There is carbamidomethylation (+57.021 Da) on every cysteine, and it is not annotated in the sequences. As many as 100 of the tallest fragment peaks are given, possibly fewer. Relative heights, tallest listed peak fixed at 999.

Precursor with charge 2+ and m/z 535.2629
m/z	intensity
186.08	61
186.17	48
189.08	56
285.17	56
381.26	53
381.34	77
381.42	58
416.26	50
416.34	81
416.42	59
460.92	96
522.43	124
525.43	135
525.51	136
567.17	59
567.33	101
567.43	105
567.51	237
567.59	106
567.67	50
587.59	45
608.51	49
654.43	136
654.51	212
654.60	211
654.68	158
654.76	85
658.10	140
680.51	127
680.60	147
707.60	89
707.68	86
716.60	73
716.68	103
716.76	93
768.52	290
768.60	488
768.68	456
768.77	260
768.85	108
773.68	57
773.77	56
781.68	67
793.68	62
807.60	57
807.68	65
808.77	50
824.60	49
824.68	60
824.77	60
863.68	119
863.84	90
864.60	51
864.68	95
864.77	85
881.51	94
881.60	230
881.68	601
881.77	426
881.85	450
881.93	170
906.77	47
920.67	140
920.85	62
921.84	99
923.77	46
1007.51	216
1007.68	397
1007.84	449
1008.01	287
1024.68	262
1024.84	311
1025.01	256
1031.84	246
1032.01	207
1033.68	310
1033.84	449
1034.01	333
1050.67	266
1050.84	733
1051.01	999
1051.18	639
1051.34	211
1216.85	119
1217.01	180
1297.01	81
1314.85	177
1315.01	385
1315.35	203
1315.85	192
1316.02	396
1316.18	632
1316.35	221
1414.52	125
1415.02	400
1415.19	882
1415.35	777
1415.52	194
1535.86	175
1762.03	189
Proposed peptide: TSLNSGEFSK
Reliability: 60%
Measured neutral mass: 1068.511 Da
Assigned peaks: 381.42 y3+, 567.51 y5+, 654.51 y6+, 768.60 y7+, 881.68 y8+, 416.42 b4+, 923.77 b9+, 863.68 y8-H2O+, 906.77 b9-NH3+

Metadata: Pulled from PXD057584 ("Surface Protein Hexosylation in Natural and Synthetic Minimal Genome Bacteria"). The study's record names Mycoplasmoides genitalium G37 and Mycoplasma mycoides subsp. capri str. GM12. Recorded for this sample: strain: JCVI-Syn3A; material: membrane-enriched cell fraction; genotype: synthetic minimal genome; medium: SP4 medium with 3 mg/mL maltose; time: stationary phase; extract: trypsin/Lys-C digest, C18 cleanup. The digesting enzyme was trypsin. These spectra were measured on LTQ Orbitrap Velos Pro. Fragment m/z values are accurate only to about 0.5.